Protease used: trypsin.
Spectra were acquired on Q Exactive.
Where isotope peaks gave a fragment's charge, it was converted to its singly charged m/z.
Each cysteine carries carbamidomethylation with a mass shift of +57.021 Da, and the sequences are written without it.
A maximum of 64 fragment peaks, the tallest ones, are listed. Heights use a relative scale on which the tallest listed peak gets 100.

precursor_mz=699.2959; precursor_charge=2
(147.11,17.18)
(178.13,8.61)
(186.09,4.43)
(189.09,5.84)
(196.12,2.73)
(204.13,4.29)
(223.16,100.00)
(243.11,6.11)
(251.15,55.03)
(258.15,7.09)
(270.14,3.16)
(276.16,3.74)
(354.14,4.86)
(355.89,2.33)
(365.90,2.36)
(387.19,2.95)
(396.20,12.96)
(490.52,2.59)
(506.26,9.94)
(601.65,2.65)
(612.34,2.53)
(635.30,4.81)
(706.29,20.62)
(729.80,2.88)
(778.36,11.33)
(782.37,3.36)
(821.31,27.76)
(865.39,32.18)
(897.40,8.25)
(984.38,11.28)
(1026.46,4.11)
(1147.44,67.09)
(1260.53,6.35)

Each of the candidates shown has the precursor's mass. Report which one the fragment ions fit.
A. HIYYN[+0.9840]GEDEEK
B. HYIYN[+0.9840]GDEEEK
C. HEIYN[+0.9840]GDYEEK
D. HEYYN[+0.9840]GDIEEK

A, i.e. HIYYN[+0.9840]GEDEEK. Number of matched b and y ions: 8 for A, 6 for B, 3 for C and 3 for D.

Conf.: 99%
Marked peaks:
- y1+, 147.11
- y2+, 276.16
- y6+, 706.29
- y7+, 821.31
- y8+, 984.38
- y9+, 1147.44
- y10+, 1260.53
- b2+, 251.15
- y2-H2O+, 258.15
- y3-H2O+, 387.19
- b3-H2O+, 396.20
- a2+, 223.16